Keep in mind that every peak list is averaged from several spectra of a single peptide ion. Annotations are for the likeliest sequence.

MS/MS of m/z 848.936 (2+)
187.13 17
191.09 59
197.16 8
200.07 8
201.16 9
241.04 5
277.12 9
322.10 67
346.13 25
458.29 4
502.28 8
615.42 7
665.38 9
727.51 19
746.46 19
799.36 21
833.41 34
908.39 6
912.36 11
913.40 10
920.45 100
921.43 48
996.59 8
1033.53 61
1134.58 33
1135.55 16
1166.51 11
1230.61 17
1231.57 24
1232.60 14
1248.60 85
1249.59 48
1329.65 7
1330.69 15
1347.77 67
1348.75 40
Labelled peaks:
346.13: y3 +GNR
746.46: y7
833.41: y8 +S
920.45: y9 +S
1033.53: y10 +L
1134.58: y11 +T
1248.60: y12 +N
1347.77: y13 +V
1230.61: y12-H2O
1231.57: y12-NH3
1329.65: y13-H2O
1330.69: y13-NH3
665.38: y13-H2O++
322.10: a2
921.43: y9 M+1
1135.55: y11 M+1
1232.60: y12-NH3 M+1
1249.59: y12 M+1
1348.75: y13 M+1
Plausible peptides:
1) YWVNTLSSSSLLGNR: confident
PTMs: none | Calculated mass: 1695.8580 Da | Backbone bonds with an ion: 8 of 14

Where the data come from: The sample material stems from Zea mays. Fragmentation type: HCD. Fragment tolerance: 0.5 m/z.